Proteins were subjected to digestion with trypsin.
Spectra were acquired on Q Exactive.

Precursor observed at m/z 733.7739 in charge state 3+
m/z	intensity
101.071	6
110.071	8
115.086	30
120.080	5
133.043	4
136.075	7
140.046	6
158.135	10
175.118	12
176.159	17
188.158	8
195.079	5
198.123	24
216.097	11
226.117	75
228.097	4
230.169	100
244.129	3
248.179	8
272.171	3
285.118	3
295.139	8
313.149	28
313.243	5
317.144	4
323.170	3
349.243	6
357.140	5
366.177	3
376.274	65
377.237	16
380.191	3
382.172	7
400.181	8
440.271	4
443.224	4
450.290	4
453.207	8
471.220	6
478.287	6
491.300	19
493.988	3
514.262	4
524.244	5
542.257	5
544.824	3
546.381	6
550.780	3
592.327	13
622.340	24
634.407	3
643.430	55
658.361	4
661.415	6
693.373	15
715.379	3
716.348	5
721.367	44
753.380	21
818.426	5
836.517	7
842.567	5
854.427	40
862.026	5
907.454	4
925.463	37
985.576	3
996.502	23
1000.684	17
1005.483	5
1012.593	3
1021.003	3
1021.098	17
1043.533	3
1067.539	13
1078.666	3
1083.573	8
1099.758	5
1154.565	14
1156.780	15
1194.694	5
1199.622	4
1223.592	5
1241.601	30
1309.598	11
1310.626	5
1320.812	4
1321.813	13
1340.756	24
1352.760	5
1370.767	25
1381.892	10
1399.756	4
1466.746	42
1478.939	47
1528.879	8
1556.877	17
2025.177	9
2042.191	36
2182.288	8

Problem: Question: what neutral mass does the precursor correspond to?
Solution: Neutral mass: 2198.300 Da; formula: (m/z − 1.00728) × 3.

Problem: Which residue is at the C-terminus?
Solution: Lysine (K)

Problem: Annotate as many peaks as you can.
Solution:
* 101.071 = immonium Q
* 120.080 = immonium F
* 230.169 = intact tag
* 323.170 = PPQ internal
* 349.243 = a_1
* 376.274 = y_1
* 377.237 = b_1
* 380.191 = PPQG internal
* 450.290 = a_2
* 478.287 = b_2
* 546.381 = y_3
* 592.327 = b_3
* 634.407 = y_8-NH3++
* 643.430 = y_4
* 693.373 = a_4
* 721.367 = b_4
* 818.426 = b_5
* 836.517 = PPQGVK(tmt) internal
* 1000.684 = y_5
* 1043.533 = b_7
* 1099.758 = y_6
* 1156.780 = y_7
* 1199.622 = b_9
* 1381.892 = y_9
* 1478.939 = y_10
* 1528.879 = a_10
* 1556.877 = b_10

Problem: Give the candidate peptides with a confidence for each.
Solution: (tmt)-FTNEPPQGVK(tmt)PGLK(tmt)
Certainty: 99%

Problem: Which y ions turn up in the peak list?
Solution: y1, y3, y4, y5, y6, y7, y9 and y10.

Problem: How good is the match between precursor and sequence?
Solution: Taking 733.7750 as the calculated m/z, the error equals -1.5 ppm.

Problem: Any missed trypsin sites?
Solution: Count: 0.

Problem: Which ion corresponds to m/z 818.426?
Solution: Ion: b_5. m/z: 818.426. Corresponds to the first 5 residues (FTNEP), charge 1+.